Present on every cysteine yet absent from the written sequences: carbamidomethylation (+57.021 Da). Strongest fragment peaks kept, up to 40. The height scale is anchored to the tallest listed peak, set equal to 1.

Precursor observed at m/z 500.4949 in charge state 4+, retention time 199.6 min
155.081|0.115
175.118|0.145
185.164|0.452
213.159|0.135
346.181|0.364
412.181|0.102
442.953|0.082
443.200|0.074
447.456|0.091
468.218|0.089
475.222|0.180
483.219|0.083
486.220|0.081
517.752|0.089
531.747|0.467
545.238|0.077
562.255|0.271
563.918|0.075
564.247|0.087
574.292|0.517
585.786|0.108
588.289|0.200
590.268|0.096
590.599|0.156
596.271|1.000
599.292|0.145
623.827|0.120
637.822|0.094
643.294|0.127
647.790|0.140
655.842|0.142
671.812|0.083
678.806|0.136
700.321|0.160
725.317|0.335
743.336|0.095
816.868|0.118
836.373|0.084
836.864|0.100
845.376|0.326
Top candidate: none found

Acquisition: Enzymatic digestion was performed using trypsin. Run on Q Exactive, fragmented with HCD.